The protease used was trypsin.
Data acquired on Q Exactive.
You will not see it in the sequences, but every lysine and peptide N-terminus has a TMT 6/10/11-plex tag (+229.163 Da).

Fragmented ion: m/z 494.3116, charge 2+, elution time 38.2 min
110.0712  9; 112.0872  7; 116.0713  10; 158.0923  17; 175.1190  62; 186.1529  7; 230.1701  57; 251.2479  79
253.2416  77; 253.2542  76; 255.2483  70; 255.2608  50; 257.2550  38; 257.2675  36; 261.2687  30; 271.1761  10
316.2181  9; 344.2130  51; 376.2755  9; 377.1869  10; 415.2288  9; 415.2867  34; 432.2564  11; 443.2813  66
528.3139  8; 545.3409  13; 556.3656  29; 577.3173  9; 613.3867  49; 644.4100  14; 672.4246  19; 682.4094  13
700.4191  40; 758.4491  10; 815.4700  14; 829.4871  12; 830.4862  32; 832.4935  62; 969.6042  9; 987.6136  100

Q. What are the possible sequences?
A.
- NVIGSLR - confident, 99%

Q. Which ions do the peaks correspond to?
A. 112.0872: imm R-NH3; 158.0923: y1-NH3; 175.1190: y1; 230.1701: cleaved tag; 271.1761: y2-NH3; 316.2181: a1; 344.2130: b1; 415.2288: y4-NH3; 415.2867: a2; 432.2564: y4; 443.2813: b2; 528.3139: y5-NH3; 545.3409: y5; 556.3656: b3; 613.3867: b4; 644.4100: y6; 672.4246: a5; 682.4094: b5-H2O; 700.4191: b5; 987.6136: parent